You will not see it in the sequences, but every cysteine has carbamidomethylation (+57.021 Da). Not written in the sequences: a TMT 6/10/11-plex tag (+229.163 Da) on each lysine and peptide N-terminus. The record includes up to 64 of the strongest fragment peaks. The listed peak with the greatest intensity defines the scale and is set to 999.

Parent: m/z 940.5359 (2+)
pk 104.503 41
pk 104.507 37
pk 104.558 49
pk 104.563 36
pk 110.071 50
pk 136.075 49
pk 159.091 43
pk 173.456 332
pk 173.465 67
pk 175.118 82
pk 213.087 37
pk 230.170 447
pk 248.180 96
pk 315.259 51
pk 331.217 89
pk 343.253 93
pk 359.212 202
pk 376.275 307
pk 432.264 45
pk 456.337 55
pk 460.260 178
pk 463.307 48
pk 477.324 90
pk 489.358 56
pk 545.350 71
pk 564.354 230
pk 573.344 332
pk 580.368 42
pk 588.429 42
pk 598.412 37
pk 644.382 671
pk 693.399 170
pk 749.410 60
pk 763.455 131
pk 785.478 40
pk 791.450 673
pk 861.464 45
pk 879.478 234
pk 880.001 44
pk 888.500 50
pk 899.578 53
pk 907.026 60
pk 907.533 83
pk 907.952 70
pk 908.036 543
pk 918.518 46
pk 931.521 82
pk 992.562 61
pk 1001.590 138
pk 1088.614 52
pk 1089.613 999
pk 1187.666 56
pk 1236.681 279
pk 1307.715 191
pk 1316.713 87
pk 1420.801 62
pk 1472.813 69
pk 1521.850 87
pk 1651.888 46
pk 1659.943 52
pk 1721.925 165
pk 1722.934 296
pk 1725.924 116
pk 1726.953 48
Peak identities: 376.28 = y1 +K | 477.32 = y2 +T | 564.35 = y3 +S | 693.40 = y4 +E | 879.48 = y5 +W | 992.56 = y6 +L | 1089.61 = y7 +P | 1236.68 = y8 +F | 1307.72 = y9 +A | 1420.80 = y10 +L | 1521.85 = y11 +T | 359.21 = b1 +E | 460.26 = b2 +T | 573.34 = b3 +L | 644.38 = b4 +A | 791.45 = b5 +F | 888.50 = b6 +P | 1001.59 = b7 +L | 1187.67 = b8 +W | 1316.71 = b9 +E | 861.46 = y5-H2O | 331.22 = a1 | 432.26 = a2 | 545.35 = a3 | 763.46 = a5 | 931.52 = p-H2O^2 | 159.09 = immonium W | 230.17 = whole tag
Candidates: {"ETLAFPLWESTK": "99%"}
Modified residues: only the fixed ones; Molecular formula: C83[13C]8H140N16[15N]2O24; Bonds covered: 11 of 11; Source protein: DmX-like protein 1 (DMXL1, Q9Y485); Protein positions: 1179-1190; Protein's organism: Homo sapiens

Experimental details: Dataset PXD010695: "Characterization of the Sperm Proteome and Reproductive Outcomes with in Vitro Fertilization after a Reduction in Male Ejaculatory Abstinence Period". Organism: Homo sapiens. Recorded for this sample: material: sperm from semen; clinical group: normal. The protease used was trypsin. Instrument: Orbitrap Fusion, HCD.